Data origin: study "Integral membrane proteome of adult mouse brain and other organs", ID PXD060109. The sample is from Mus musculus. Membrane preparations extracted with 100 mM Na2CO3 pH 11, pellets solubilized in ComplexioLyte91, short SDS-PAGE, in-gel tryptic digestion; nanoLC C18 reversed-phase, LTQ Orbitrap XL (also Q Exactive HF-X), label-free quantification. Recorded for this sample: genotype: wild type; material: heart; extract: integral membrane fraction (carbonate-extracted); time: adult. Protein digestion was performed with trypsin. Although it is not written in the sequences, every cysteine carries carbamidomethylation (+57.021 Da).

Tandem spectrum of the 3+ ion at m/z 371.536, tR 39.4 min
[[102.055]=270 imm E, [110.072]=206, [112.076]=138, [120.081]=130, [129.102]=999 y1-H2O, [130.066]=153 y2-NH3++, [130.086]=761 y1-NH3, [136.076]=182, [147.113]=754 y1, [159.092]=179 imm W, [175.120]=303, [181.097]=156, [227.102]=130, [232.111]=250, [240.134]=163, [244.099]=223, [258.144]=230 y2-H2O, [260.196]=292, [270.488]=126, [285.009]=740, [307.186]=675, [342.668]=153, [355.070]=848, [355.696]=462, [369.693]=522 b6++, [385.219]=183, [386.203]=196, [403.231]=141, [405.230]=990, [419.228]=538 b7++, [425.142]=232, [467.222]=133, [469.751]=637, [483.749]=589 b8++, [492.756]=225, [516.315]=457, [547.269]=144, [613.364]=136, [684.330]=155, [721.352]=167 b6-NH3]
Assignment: (+27.99)-RRPGGWVEK
Estimated confidence: 30%
Other candidates: anything else (confidence 70%)
Neutral mass: 1111.586 Da